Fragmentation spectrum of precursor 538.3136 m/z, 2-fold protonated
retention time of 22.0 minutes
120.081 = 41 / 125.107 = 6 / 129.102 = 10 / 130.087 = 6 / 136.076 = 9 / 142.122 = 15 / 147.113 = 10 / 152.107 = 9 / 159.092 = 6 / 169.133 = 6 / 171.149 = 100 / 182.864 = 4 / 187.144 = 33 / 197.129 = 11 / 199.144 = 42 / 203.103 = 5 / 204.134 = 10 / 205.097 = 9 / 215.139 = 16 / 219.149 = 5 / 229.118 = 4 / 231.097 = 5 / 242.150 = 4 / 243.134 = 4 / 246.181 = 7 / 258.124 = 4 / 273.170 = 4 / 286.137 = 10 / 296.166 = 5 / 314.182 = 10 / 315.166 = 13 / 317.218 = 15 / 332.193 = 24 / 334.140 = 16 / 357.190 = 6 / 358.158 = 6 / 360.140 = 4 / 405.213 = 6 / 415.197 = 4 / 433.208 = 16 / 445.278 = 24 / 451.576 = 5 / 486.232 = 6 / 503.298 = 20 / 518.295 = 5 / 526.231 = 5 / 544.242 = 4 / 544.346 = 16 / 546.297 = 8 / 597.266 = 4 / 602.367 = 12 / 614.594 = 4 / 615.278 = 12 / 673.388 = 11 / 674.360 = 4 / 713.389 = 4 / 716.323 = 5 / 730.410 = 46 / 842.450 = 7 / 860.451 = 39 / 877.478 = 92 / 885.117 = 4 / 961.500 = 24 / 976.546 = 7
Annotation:
147.113  y1 +K
204.134  y2 +G
332.193  y3 +Q
445.278  y4 +I
544.346  y5 +V
673.388  y6 +E
730.410  y7 +G
877.478  y8 +F
976.546  y9 +V
199.144  b2 +VV
129.102  y1-18
130.087  y1-17
314.182  y3-18
315.166  y3-17
713.389  y7-17
860.451  y8-17
171.149  a2
205.097  internal FG
229.118  internal EV
242.150  internal IQ
286.137  internal GEV
334.140  internal FGE
433.208  internal VFGE
120.081  imm(F)
Best hit: VVFGEVIQGK 0.90
Modified residues: none
Elemental formula: C50H82N12O14
Error: +4.9 ppm
Intensity explained: 63%
Organism: Saccharomyces cerevisiae
Neutral mass: 1074.613 Da
Peptide ends: one end was not made by the enzyme

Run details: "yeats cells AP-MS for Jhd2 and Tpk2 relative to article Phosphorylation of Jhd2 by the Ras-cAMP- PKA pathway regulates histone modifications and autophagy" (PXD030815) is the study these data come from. The sample material stems from Saccharomyces cerevisiae. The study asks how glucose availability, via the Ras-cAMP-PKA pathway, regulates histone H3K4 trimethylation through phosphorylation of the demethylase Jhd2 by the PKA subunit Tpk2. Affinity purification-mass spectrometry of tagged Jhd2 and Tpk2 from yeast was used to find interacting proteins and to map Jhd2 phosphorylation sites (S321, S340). Conditions of this sample: material: affinity-purified protein complexes from cell lysate; medium: YPD rich medium; time: grown to OD600 1.0; extract: anti-FLAG or IgG bead affinity purification, on-bead trypsin digest. Protease used: trypsin. Instrument and fragmentation method: Q Exactive HF, HCD.